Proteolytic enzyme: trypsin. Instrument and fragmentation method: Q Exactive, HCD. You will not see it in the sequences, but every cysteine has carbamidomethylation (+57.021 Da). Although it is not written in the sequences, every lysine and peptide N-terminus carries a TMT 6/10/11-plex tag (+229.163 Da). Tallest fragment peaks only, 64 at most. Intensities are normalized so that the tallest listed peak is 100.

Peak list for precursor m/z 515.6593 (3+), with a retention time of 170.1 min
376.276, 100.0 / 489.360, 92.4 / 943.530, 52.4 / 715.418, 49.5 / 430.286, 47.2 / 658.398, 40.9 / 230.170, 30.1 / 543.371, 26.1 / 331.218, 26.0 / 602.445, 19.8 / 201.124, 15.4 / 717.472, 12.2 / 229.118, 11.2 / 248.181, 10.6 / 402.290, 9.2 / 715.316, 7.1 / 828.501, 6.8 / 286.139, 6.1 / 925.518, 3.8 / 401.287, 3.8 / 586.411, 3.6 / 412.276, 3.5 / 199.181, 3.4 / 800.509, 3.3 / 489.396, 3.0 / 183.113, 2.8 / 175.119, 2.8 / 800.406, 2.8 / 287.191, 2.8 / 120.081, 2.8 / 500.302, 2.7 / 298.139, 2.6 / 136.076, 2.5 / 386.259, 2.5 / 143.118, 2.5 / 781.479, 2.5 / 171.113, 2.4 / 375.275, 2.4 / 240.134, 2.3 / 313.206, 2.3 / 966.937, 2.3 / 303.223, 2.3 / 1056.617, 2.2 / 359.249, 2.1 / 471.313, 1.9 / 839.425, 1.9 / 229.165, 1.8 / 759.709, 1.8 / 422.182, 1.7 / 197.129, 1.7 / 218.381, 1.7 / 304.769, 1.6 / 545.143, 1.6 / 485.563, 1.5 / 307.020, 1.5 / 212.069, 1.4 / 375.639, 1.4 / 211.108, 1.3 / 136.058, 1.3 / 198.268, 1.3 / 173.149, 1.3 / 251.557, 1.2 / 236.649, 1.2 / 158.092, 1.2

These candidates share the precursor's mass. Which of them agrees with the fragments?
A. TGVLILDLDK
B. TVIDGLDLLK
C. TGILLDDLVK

Choose B, TVIDGLDLLK.

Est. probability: 0.99
Fragment annotation: 376.276 -> y1, 489.360 -> y2, 943.530 -> b7, 715.418 -> b5, 430.286 -> b2, 658.398 -> b4, 230.170 -> whole tag, 543.371 -> b3, 331.218 -> b1, 602.445 -> y3, 201.124 -> int. ID-CO, 717.472 -> y4, 229.118 -> int. ID, 402.290 -> a2, 828.501 -> b6, 286.139 -> int. IDG, 925.518 -> b7-H2O, 412.276 -> b2-H2O, 800.509 -> a6, 143.118 -> int. GL-CO, 171.113 -> int. GL, 303.223 -> a1, 1056.617 -> b8, 359.249 -> y1-NH3